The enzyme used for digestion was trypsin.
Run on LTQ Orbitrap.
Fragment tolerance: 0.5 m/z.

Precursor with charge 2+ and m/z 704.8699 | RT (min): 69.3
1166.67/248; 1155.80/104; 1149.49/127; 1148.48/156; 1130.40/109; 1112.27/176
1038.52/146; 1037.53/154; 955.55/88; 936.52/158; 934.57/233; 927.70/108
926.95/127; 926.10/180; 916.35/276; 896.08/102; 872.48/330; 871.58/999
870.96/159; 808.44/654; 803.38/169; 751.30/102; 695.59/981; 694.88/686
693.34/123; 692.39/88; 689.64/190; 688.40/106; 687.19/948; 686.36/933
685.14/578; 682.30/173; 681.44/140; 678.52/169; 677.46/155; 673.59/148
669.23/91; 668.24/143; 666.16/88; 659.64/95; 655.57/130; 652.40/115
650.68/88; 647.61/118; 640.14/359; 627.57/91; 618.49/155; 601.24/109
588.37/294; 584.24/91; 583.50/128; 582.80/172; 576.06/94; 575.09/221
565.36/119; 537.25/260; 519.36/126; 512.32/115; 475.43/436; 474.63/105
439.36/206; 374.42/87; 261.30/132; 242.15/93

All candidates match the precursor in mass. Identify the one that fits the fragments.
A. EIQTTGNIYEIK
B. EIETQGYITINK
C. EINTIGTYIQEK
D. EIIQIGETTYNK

B fits best. A count of matched b and y ions gives 6 for A, 15 for B, 3 for C and 5 for D.

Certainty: confident
Identified fragments: y2 at 261.30; y3 at 374.42; y4 at 475.43; y9^2+ at 519.36; b5-NH3 at 584.24; y5 at 588.37; b5 at 601.24; p-H2O^2+ at 695.59; y6 at 751.30; b7-H2O at 803.38; y7 at 808.44; b8 at 934.57; y8 at 936.52; y9 at 1037.53; y10 at 1166.67